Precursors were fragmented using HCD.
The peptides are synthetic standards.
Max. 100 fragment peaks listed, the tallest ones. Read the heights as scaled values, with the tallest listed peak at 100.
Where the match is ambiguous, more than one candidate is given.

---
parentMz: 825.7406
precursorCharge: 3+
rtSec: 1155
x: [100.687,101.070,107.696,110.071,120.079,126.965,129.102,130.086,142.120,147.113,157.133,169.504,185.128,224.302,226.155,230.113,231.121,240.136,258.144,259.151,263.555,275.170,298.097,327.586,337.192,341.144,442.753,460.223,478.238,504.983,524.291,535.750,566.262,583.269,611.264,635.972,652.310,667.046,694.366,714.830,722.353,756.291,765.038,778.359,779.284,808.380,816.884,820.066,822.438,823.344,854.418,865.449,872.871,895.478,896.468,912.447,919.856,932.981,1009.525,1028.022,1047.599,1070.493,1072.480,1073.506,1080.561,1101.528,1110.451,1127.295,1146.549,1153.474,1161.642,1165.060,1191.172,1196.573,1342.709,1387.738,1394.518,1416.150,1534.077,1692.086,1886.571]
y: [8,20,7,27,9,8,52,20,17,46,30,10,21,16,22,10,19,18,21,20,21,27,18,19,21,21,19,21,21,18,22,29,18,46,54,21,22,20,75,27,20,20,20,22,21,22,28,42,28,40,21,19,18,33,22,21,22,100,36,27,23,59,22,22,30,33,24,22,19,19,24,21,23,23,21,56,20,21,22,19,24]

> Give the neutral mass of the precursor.
By the relation M = (m/z − 1.00728) × 3, M is 2474.200 Da.

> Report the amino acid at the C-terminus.
Lysine, symbol K.

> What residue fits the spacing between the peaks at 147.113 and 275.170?
Delta = 128.057; match: glutamine (Q) (residue mass 128.059).

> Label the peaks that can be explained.
y1 +K 147.113 | y2 +Q 275.170 | y7 822.438 | y9 +PK 1047.599 | y9^2 524.291 | y10 +N 1161.642 | y12 +PE 1387.738 | y12^2 694.366 | y16^2 932.981 | b2 +AL 185.128 | b5 +EC(cam)H 611.264 | b7 +PD 823.344 | b12^2 714.830 | b16^2 912.447 | b20^2 1165.060 | y1-H2O 129.102 | y1-NH3 130.086 | y2-NH3 258.144 | b9-H2O 1070.493 | b9-H2O^2 535.750 | a2 157.133 | a5 583.269 | precursor-NH3^3 820.066 | imm. Q 101.070 | imm. H 110.071 | imm. F 120.079

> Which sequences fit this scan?
ALEC(cam)HPDKHPENPKAVETFQK
Assignment confidence: 99%

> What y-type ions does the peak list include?
y1, y2, y7, y9, y10, y12 and y16.

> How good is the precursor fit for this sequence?
The deviation from the calculated m/z of 825.7410 is -0.5 ppm.

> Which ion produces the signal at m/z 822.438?
At m/z 822.438: y7, corresponding to the last 7 residues (AVETFQK), charge 1+.